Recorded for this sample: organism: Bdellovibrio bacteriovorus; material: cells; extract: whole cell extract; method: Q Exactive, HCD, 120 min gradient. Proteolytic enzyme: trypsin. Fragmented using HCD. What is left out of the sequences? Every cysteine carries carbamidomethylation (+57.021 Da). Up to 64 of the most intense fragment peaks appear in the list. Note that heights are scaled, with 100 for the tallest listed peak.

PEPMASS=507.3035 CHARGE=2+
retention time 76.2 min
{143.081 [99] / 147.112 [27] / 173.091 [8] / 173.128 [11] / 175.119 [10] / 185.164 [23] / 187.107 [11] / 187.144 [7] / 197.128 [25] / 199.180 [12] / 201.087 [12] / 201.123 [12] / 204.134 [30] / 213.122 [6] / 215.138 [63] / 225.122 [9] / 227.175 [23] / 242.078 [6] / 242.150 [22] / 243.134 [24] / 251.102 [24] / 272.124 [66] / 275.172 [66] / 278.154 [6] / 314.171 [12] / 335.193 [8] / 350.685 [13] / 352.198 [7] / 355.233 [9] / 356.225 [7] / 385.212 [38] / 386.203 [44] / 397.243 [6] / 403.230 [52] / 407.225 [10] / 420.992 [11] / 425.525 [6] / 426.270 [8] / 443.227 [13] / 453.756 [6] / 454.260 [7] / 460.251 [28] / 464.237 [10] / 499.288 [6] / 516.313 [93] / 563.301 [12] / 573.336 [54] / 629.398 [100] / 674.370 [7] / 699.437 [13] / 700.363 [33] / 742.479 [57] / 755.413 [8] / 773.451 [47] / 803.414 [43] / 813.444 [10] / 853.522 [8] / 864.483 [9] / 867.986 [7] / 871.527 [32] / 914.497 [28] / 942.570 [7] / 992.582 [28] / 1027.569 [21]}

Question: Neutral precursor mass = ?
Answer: Take the m/z, subtract 1.00728, multiply what remains by 2, and you get 1012.592 Da.

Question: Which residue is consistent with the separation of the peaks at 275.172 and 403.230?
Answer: The peaks are 128.058 apart, matching glutamine (Q) with residue mass 128.059.

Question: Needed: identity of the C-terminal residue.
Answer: K, that is, lysine.

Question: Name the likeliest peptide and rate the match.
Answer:
* AAELLIQAGK, probability 99%

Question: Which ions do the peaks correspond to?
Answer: 147.112 y(1), 204.134 y(2), 275.172 y(3), 403.230 y(4), 516.313 y(5), 629.398 y(6), 742.479 y(7), 871.527 y(8), 942.570 y(9), 143.081 b(2), 272.124 b(3), 385.212 b(4), 187.107 y(2)-17, 386.203 y(4)-17, 499.288 y(5)-17, 853.522 y(8)-18, 173.091 int. AE-28, 199.180 int. LL-28, 201.087 int. AE, 215.138 int. EL-28, 225.122 int. EL-18, 227.175 int. LL, 242.150 int. IQ, 243.134 int. EL, 314.171 int. AEL, 355.233 int. LIQ, 426.270 int. LIQA
Likely also present: AGSDYLTIHVESTK [z=3] - 335.193 y(3), 464.237 y(4), 563.301 y(5), 700.363 y(6), 813.444 y(7), 914.497 y(8)